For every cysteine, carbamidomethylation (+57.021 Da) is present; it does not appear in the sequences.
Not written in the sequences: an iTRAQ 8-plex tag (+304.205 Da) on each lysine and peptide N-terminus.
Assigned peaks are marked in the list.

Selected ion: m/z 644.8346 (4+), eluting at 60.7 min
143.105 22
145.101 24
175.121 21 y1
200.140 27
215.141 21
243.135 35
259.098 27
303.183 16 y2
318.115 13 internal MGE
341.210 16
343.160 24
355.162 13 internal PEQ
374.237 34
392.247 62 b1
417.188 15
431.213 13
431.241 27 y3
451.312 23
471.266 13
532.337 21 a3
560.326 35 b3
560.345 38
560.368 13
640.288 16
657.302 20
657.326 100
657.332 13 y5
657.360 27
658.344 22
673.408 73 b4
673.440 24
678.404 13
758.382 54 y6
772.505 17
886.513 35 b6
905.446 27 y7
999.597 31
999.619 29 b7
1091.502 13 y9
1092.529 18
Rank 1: SPAIVNLLEIMGEFTPEQQR (prob. 0.99)
PTMs: only the fixed ones; Molecular formula: C107[13C]7H186N29[15N]O35S; Calculated mass: 2575.3623 Da; Precursor mass error: -20.5 ppm; Cleavages seen: 12 of 19; Measured neutral mass: 2575.309 Da

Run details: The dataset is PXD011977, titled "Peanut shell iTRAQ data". The specimen is from Arachis hypogaea. iTRAQ-labelled peptides pooled, fractionated by high-pH (pH 9.8) reversed-phase HPLC on a Prominence system, fractions analysed on a TripleTOF 5600. Recorded for this sample: run type: fraction series; material: shell; extract: high-pH reversed-phase peptide fraction; itraq channels: mixed treatment conditions. Peptides were generated by digestion with trypsin. Instrument for these spectra: TripleTOF 5600.